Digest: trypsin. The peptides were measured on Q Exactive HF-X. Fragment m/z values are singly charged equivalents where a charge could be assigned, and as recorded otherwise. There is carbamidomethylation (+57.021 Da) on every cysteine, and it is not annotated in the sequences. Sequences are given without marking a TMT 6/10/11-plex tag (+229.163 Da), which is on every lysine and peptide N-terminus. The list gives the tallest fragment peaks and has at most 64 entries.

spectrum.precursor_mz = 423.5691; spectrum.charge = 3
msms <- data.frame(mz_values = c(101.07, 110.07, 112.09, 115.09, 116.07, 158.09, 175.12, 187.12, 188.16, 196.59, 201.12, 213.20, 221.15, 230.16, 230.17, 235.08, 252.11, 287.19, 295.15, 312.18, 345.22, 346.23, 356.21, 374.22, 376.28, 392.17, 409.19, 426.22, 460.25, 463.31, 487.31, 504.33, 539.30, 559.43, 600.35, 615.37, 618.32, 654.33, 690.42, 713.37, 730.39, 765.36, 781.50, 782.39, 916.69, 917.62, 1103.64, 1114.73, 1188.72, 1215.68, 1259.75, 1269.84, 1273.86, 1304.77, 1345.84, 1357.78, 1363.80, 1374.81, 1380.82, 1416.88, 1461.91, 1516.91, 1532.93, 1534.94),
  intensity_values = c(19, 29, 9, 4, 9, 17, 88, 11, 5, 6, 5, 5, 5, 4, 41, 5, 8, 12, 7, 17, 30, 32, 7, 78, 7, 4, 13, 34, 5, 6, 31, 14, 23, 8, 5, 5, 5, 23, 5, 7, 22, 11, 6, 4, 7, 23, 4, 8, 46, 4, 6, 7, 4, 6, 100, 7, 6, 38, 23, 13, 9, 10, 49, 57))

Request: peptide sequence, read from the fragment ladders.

A neutral mass of 1267.685 Da follows from the precursor at m/z 423.5691 with charge 3+.

For the y series, read from the C-terminus and start from water plus a proton (19.018):
y1 175.12: +156.10 = R
y2 312.18: +137.06 = H
y3 426.22: +114.04 = N
y4 539.30: +113.08 = L/I
y5 654.33: +115.03 = D
y6 782.39: +128.06 = Q
Subtracting the last y ion from MH+: 486.30 = a gap that could be R + T, after taking off the terminal +229.16

Starting from a proton (1.007), the b series reads from the N-terminus:
b1 287.19: +286.18 = G with the terminal +229.16
b2 374.22: +87.03 = S
b3 487.31: +113.09 = L/I
b4 615.37: +128.06 = Q
b5 730.39: +115.02 = D

The match is the peptide GSIQDINHR. Its calculated mass is 1267.684 Da. The steps do not tell L from I, so the letters chosen there are not shown by the ladders.

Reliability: 0.99
Peaks accounted for:
175.12 y1
374.22 b2
230.17 intact tag
426.22 y3
346.23 a2
487.31 b3
110.07 Imm-H
539.30 y4
654.33 y5
730.39 b5
101.07 Imm-Q
312.18 y2
158.09 y1-NH3
409.19 y3-NH3
287.19 b1
765.36 y6-NH3
112.09 Imm-R-NH3
252.11 internal-NH
713.37 b5-NH3
295.15 y2-NH3
356.21 b2-H2O
615.37 b4
201.12 internal-SI
782.39 y6